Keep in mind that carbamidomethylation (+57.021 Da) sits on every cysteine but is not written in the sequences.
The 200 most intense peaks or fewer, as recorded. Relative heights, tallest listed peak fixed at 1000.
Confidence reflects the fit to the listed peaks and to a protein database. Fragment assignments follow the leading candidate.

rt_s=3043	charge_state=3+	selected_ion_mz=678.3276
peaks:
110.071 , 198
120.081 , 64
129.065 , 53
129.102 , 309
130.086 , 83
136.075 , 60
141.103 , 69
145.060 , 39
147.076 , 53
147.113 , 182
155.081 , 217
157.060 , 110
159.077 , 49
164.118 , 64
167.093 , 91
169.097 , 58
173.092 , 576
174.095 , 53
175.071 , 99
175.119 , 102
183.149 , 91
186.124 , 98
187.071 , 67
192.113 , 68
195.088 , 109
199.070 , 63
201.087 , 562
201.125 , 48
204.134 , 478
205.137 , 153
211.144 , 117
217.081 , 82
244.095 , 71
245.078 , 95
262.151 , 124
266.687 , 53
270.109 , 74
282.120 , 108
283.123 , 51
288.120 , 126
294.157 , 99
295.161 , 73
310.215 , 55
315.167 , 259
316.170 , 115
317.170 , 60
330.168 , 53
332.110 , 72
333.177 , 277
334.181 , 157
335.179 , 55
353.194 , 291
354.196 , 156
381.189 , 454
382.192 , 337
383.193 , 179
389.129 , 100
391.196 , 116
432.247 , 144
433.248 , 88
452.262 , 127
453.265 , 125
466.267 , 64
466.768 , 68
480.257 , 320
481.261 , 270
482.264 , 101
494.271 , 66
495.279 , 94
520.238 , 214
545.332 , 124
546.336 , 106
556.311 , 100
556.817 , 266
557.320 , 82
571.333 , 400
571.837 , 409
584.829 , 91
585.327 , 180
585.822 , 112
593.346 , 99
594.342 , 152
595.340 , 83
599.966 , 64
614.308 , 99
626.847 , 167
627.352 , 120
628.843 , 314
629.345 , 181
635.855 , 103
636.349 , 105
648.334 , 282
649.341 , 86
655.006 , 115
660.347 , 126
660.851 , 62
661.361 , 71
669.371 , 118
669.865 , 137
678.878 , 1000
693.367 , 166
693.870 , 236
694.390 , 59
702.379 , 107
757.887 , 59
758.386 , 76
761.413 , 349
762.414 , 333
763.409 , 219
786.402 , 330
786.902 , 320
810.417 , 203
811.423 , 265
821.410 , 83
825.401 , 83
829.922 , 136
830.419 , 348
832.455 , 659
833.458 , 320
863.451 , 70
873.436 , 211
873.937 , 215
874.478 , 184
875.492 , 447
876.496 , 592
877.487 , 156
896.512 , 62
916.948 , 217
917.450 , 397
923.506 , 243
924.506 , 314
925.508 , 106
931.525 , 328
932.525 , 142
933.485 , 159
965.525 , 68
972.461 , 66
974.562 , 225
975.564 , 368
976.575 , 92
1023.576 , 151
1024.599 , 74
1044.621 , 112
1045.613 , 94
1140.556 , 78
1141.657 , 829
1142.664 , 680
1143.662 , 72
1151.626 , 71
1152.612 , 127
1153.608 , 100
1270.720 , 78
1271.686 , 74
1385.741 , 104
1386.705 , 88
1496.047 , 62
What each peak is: 175.119 y1, 262.151 y2, 391.196 y3, 520.238 y4, 648.334 y5, 761.413 y6, 832.455 y7, 931.525 y8, 466.267 y8^2, 1044.621 y9, 1141.657 y10, 571.333 y10^2, 1270.720 y11, 635.855 y11^2, 1385.741 y12, 693.367 y12^2, 757.887 y13^2, 786.402 y14^2, 829.922 y15^2, 873.436 y16^2, 916.948 y17^2, 201.087 b2, 288.120 b3, 626.847 y11-H2O^2, 821.410 y15-NH3^2, 972.461 y18-H2O^2, 270.109 b3-H2O, 173.092 a2, 310.215 internal PLV, 389.129 internal SGED, 174.095 a2 iso1, 466.768 y8^2 iso1, 571.837 y10^2 iso1, 627.352 y11-H2O^2 iso1, 649.341 y5 iso1, 693.870 y12^2 iso1, 758.386 y13^2 iso1, 762.414 y6 iso1, 786.902 y14^2 iso1, 833.458 y7 iso1, 873.937 y16^2 iso1, 917.450 y17^2 iso1, 932.525 y8 iso1, 1142.664 y10 iso1, 1143.662 y10 iso2
Possible identities:
* AESSSGEDEPLVALKEESR (prob. 0.99)
Modifications: none | Calculated monoisotopic mass: 2031.9597 Da | Error: +0.6 ppm | Explained intensity: 38% | Bond coverage: 17 of 18 | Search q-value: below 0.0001 | Protein's organism: Toxoplasma gondii | Order taken from the database: A1-E2

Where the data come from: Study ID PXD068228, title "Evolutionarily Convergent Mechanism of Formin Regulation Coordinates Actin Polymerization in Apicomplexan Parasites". The sample is from Toxoplasma gondii ME49. Conditions of this sample: strain: ME49; extract: in-gel tryptic digest. The peptides result from digestion with trypsin. MS used: Orbitrap Eclipse.